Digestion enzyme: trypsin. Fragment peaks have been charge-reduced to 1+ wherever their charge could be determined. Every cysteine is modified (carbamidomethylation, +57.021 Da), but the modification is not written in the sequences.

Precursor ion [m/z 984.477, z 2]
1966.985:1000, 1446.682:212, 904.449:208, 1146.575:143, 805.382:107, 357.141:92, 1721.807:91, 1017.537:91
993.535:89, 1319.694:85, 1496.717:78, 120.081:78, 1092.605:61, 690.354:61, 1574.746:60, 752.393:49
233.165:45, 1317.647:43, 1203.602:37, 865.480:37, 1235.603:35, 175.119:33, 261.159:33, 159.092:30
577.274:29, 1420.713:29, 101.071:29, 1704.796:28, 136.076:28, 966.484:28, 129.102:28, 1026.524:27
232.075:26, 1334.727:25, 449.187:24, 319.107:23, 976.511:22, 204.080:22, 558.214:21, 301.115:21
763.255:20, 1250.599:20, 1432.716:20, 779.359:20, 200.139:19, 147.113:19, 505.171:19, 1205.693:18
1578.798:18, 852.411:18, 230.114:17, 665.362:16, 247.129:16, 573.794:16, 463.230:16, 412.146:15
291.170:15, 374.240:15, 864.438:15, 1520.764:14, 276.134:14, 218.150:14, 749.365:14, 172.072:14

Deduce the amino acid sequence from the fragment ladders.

Precursor (2+) at m/z 984.477: neutral mass 1966.939 Da.

Reading the y ions from the C-terminus, with water plus a proton (19.018) as the start:
y1 147.113: +128.095 = K
y2 218.150: +71.037 = A
y? 374.240: +156.090 = tentatively R, or G + V, order unknown
y? 665.362: +291.122 = tentatively Q + Y, order unknown
y? 752.393: +87.031 = S
y? 865.480: +113.087 = L/I
y? 993.535: +128.055 = Q
y? 1092.605: +99.070 = V
y? 1205.693: +113.088 = L/I
y? 1334.727: +129.034 = E
y? 1578.798: +244.071 = tentatively D + E, or M(+15.99) + P, order unknown
From the end of the y ladder to the whole peptide (MH+): 389.15 = a gap (residues unknown)

With a proton (1.007) as the starting point, the b ladder from the N-terminus reads:
b2 232.075: +231.068 = tentatively A + C(+57.02), order unknown
b3 319.107: +87.032 = S
b? 505.171: +186.064 = tentatively W, or A + D, or E + G, order unknown
b? 763.255: +258.084 = maybe E + E

Between the cleavages of b 319.107 and y 1578.798, by the precursor mass: 71.05 = A
Between the cleavages of b 505.171 and y 1578.798, by the precursor mass: 115.02 = D
Between the cleavages of b 505.171 and y 1334.727, by the precursor mass: 129.06 = E

That gives (231.068 Da)SADEELVQLS(291.122 Da)(156.090 Da)AK; these steps do not settle the rest. Each L may be isoleucine.

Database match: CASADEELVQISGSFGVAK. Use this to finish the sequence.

C[Carbamidomethyl]A weighs 231.068, for the gap of 231.068.
GSF weighs 291.122, for the gap of 291.122.
GV weighs 156.090, for the gap of 156.090.
Whole peptide: calculated 1966.931 Da, measured 1966.939.

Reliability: 0.99
Explained peaks:
ion	m/z
y18++	904.45
y10	993.54
imm F	120.08
y11	1092.61
y8	752.39
y9	865.48
imm Q	101.07
y1-H2O	129.10
b2	232.08
y13	1334.73
b3	319.11
y10-NH3	976.51
a2	204.08
b7	763.26
y2-H2O	200.14
y1	147.11
b5	505.17
y12	1205.69
y15	1578.80
int ASA	230.11
y7	665.36
y4	374.24
y2	218.15